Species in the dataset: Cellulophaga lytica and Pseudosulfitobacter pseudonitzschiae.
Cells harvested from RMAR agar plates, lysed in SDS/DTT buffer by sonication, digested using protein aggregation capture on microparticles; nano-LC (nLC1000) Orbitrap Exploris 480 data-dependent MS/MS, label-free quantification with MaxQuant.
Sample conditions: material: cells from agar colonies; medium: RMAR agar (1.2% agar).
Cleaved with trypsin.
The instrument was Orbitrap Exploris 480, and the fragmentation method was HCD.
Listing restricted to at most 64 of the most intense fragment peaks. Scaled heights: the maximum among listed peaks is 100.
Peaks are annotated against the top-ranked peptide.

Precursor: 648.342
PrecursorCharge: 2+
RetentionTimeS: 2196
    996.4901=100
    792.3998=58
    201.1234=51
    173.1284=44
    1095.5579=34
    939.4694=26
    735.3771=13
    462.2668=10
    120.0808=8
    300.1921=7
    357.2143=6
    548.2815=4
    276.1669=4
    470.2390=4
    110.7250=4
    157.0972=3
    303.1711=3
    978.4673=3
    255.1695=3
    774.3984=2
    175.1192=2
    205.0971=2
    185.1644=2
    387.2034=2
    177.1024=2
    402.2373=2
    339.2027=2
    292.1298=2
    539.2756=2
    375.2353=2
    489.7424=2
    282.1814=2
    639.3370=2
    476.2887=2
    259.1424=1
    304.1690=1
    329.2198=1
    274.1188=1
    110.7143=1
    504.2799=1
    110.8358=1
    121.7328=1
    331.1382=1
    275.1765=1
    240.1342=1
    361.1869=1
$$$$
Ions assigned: 120.0808 [imm F]; 157.0972 [internal VG]; 173.1284 [a2]; 175.1192 [y1]; 177.1024 [internal GF-CO]; 201.1234 [b2]; 205.0971 [internal GF]; 259.1424 [y2-NH3]; 274.1188 [internal SW]; 276.1669 [y2]; 282.1814 [b3-H2O]; 292.1298 [internal FGS]; 300.1921 [b3]; 329.2198 [a4]; 331.1382 [internal GSW]; 339.2027 [b4-H2O]; 357.2143 [b4]; 361.1869 [internal VGFG]; 375.2353 [y3]; 462.2668 [y4]; 470.2390 [y8^2]; 476.2887 [a5]; 489.7424 [y9-H2O^2]; 504.2799 [b5]; 539.2756 [y10-H2O^2]; 548.2815 [y10^2]; 639.3370 [precursor-H2O^2]; 735.3771 [y6]; 792.3998 [y7]; 939.4694 [y8]; 996.4901 [y9]; 1095.5579 [y10]
Peptide call: SLVGFGSWSVTR (confidence 99%)
Modified residues: none | Molecular formula: C59H90N16O17 | Calculated monoisotopic mass: 1294.6670 Da | Matched intensity: 94% | Observed mass: 1294.669 Da | Order not shown by the fragments: S1-L2, S7-W8